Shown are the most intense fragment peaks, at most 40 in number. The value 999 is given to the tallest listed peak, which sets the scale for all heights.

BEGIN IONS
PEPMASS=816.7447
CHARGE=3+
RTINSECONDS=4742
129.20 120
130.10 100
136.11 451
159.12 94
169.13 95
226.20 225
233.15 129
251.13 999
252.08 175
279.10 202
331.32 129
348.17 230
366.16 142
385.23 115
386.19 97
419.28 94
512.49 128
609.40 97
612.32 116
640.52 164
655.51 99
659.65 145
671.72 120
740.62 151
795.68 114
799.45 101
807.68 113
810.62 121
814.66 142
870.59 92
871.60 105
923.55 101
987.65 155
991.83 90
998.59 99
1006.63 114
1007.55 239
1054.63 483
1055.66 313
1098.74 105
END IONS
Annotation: 655.51 (y5); 385.23 (y6^2); 870.59 (y7); 1054.63 (y9); 640.52 (y11^2); 609.40 (b5-17); 923.55 (b8-17); 136.11 (immonium Y); 1055.66 (y9+i)
Plausible peptides:
1. QLQQQLSNTQPQPSTNIFGRY (fairly confident, 90%)
Monoisotopic mass: 2447.2193 Da; Measured neutral mass: 2447.212 Da

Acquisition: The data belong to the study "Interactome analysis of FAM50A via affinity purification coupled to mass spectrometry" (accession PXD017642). Taxonomy: Homo sapiens. Experimental condition: strain: HEK-293T/17; material: cells, whole-cell extract; extract: streptavidin affinity purification, on-bead tryptic digest. Digestion enzyme: trypsin. These are HCD spectra acquired on Orbitrap Fusion. Fragments were measured at unit resolution, so match them within 0.5 m/z.